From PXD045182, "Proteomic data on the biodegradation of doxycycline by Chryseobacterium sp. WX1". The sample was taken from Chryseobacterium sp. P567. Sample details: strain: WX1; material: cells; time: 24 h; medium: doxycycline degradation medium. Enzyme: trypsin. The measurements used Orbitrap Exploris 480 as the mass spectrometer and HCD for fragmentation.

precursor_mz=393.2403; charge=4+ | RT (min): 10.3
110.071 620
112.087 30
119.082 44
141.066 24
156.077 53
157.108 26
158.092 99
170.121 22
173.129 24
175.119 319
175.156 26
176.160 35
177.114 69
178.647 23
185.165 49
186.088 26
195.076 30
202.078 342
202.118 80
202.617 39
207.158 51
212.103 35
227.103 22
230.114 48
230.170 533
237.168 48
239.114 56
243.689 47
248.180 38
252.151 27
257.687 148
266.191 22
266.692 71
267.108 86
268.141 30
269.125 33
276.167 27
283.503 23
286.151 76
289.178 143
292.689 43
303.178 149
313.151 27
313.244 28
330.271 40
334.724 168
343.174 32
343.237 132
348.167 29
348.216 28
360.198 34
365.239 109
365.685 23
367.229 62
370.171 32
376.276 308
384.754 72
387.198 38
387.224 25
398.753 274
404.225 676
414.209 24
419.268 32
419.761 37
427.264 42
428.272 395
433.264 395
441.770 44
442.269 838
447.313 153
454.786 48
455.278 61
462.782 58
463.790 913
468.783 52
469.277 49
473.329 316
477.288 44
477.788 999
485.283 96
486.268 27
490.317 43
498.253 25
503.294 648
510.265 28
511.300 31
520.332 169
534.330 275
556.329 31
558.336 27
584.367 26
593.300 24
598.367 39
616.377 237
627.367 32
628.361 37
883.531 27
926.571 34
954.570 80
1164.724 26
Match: RK[+229.1629]PGQSAIVTQR
Confidence in the match: near certain
Next best: none
Precursor mass error: +0.5 ppm; Residues the ladder does not order: R1-K2, P3-G4
What each peak is: 112.087 -> imm(R-NH3), 157.108 -> y1-H2O, 158.092 -> y1-NH3, 175.119 -> y1, 186.088 -> internal GQ, 202.118 -> internal TQ-CO, 202.617 -> y3²⁺, 212.103 -> internal TQ-H2O, 230.114 -> internal TQ, 230.170 -> cleaved tag, 252.151 -> y4²⁺, 257.687 -> b2²⁺, 286.151 -> y2-NH3, 303.178 -> y2, 334.724 -> b4²⁺, 370.171 -> internal PGQS, 387.198 -> y3-NH3, 398.753 -> b5²⁺, 404.225 -> y3, 433.264 -> b6-H2O²⁺, 442.269 -> b6²⁺, 468.783 -> b7-H2O²⁺, 469.277 -> b7-NH3²⁺, 477.788 -> b7²⁺, 485.283 -> y4-H2O, 486.268 -> y4-NH3, 503.294 -> y4, 534.330 -> b8²⁺, 598.367 -> y5-H2O, 616.377 -> y5, 883.531 -> b6, 926.571 -> a7, 954.570 -> b7